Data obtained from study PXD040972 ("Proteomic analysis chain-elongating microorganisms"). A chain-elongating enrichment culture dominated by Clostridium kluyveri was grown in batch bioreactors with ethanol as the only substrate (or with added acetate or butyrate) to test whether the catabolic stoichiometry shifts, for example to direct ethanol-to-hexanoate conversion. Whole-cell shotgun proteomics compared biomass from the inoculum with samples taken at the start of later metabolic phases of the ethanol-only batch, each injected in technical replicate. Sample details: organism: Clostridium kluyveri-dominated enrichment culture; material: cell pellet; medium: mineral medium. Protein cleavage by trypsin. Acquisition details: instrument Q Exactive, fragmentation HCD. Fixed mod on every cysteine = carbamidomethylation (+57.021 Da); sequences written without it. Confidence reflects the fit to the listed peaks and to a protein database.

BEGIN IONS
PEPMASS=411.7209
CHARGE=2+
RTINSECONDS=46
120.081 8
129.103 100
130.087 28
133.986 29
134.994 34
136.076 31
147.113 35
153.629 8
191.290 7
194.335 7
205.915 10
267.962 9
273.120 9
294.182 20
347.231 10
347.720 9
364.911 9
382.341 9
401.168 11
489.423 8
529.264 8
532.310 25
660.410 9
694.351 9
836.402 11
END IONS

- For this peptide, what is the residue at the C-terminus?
  It is lysine (K).

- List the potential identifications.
    KPTSDFK	0.95

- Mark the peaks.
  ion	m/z
y1	147.113
y2	294.182
y6	694.351
b5	529.264
y1-H2O	129.103
y1-NH3	130.087
int(PTSD)	401.168
imm. F	120.081

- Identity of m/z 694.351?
  m/z: 694.351 | Ion: y6 | Description: the last 6 residues (PTSDFK), charge 1+

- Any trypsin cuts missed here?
  No.